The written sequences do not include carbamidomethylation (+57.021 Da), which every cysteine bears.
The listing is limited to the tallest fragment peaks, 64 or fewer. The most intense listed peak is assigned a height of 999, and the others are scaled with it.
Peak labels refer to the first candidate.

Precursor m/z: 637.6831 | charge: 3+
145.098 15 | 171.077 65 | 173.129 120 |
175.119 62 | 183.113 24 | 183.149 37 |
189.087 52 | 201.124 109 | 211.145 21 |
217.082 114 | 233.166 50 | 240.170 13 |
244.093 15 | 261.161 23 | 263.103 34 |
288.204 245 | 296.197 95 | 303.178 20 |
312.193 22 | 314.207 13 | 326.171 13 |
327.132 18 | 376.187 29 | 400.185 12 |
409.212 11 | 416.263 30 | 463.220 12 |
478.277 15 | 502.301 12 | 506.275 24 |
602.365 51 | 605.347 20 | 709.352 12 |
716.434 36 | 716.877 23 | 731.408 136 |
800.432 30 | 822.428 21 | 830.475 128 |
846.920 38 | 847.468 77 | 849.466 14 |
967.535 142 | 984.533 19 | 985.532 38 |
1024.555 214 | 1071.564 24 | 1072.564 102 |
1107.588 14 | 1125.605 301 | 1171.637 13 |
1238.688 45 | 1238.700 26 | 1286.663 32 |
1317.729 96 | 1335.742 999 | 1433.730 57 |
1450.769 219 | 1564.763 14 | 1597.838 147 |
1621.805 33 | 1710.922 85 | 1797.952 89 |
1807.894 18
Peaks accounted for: 175.119 y1 +R, 303.178 y2 +Q, 416.263 y3 +I, 602.365 y5 +SV, 731.408 y6 +E, 830.475 y7 +V, 967.535 y8 +H, 1024.555 y9 +G, 1125.605 y10 +T, 1238.688 y11 +L, 1335.742 y12 +P, 1450.769 y13 +D, 1597.838 y14 +F, 1710.922 y15 +L, 1797.952 y16 +S, 201.124 b2 +LS, 314.207 b3 +L, 1107.588 y10-H2O, 1317.729 y12-H2O, 1433.730 y13-NH3, 716.877 y13-H2O^2+, 183.113 b2-H2O, 296.197 b3-H2O, 173.129 a2, 183.149 internal PL-CO, 189.087 internal ES-CO, 211.145 internal PL, 217.082 internal ES, 233.166 internal LF-CO, 261.161 internal LF, 263.103 internal FD, 312.193 internal PLT, 326.171 internal DPL, 376.187 internal LFD, 463.220 internal SLFD, 506.275 internal PLTGH, 605.347 internal PLTGHV
Match: LSLFDPLTGHVESVIQR
Est. probability: 99%
Mods: none
Chemical formula: C86H139N23O26
Explained intensity: 79%
Bond coverage: 15 of 16
Precursor neutral mass: 1910.027 Da
Residues whose order the peaks leave open: S13-V14

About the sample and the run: The sample comes from Enterobacter cloacae. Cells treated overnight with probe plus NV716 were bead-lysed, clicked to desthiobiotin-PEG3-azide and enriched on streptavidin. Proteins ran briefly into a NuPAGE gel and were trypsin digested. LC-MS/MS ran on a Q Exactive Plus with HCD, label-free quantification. Proteolysis: trypsin. MS instrument: Q Exactive Plus. Peaks come from MaxQuant's processed lists, in which most multiply charged fragments are given as 1+.